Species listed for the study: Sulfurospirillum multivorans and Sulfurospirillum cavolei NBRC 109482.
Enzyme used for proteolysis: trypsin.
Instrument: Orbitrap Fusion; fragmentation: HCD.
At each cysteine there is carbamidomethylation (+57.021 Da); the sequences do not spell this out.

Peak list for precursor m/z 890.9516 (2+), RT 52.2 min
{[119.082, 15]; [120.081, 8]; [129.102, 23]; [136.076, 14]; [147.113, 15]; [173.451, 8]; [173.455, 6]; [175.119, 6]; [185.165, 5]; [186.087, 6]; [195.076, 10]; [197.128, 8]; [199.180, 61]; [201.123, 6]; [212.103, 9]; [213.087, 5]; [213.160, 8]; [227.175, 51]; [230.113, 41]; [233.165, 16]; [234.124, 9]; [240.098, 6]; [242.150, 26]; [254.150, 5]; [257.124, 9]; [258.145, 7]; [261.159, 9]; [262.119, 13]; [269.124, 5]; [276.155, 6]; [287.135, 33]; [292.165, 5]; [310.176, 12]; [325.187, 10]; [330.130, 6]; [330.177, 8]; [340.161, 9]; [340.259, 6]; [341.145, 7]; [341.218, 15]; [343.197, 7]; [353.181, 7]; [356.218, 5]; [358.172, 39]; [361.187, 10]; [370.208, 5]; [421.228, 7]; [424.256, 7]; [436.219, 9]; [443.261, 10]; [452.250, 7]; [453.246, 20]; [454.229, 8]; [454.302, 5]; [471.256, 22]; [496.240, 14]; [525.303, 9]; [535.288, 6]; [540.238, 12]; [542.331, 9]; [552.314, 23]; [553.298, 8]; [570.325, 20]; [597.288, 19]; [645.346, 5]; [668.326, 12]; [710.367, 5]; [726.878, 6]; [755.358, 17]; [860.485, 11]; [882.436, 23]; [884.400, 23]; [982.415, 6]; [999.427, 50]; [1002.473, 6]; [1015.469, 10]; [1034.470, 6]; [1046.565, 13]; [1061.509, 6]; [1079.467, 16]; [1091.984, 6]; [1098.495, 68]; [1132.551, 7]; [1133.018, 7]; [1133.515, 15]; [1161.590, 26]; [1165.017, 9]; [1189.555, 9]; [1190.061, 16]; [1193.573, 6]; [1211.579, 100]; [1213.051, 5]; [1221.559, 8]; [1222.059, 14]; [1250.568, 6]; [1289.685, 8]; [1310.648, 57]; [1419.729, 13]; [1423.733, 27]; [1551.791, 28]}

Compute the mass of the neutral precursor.
The neutral mass is 1779.889 Da, from (m/z − 1.00728) × 2.

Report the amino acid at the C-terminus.
K = lysine.

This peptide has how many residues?
17 residues in total.

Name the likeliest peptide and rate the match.
TQGALVIVDESATGEYK
Estimated confidence: confident, 99%
Competing matches: none

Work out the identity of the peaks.
147.113 is y1 | 310.176 is y2 | 496.240 is y4 | 597.288 is y5 | 668.326 is y6 | 755.358 is y7 | 884.400 is y8 | 999.427 is y9 | 1098.495 is y10 | 1211.579 is y11 | 1310.648 is y12 | 1423.733 is y13 | 1551.791 is y15 | 230.113 is b2 | 287.135 is b3 | 358.172 is b4 | 471.256 is b5 | 570.325 is b6 | 129.102 is y1-H2O | 292.165 is y2-H2O | 1193.573 is y11-H2O | 212.103 is b2-H2O | 213.087 is b2-NH3 | 269.124 is b3-H2O | 340.161 is b4-H2O | 341.145 is b4-NH3 | 453.246 is b5-H2O | 454.229 is b5-NH3 | 552.314 is b6-H2O | 553.298 is b6-NH3 | 330.177 is a4 | 443.261 is a5 | 542.331 is a6 | 882.436 is parent-NH3^2 | 185.165 is int LV-CO | 186.087 is int QG | 213.160 is int LV | 242.150 is int GAL | 257.124 is int QGA | 341.218 is int GALV | 370.208 is int QGAL | 136.076 is imm(Y)